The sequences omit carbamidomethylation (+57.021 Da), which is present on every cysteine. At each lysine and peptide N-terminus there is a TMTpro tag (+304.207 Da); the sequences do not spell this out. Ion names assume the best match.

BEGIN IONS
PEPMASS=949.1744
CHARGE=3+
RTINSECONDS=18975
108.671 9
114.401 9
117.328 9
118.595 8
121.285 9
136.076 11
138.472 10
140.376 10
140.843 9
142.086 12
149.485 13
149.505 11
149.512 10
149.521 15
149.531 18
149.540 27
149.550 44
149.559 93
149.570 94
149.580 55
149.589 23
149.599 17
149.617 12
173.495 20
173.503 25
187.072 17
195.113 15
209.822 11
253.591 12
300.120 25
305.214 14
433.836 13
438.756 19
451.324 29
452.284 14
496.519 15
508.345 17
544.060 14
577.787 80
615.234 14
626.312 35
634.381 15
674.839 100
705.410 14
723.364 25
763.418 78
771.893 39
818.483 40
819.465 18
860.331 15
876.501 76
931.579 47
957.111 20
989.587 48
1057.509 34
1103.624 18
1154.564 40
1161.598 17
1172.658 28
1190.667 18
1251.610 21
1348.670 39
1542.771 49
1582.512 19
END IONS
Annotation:
m/z 195.113: internal-PP
m/z 305.214: tag ion
m/z 577.787: y12^2
m/z 626.312: y13^2
m/z 634.381: b3
m/z 674.839: y14^2
m/z 723.364: y15^2
m/z 763.418: b4
m/z 771.893: y16^2
m/z 876.501: b5
m/z 989.587: b6
m/z 1057.509: y11
m/z 1103.624: b7
m/z 1154.564: y12
m/z 1172.658: b8-H2O
m/z 1190.667: b8
m/z 1251.610: y13
m/z 1348.670: y14
m/z 1542.771: y16
Suggested sequence: SLEEILNSIPPPPPPAMASEAGAPR - near certain
Molecular formula: C120[13C]7H206N30[15N]2O39S
Precursor mass error: -0.1 ppm
Share of listed intensity explained: 45%
Bond coverage: 12 of 24
Taxon: Mus musculus
Measured neutral mass: 2844.501 Da

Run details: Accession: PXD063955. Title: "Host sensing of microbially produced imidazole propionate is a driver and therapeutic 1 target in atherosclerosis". In terms of species, the sample is from Mus musculus. Enzyme used for proteolysis: trypsin. The peptide ions were fragmented by HCD; the mass spectrometer was Orbitrap Fusion.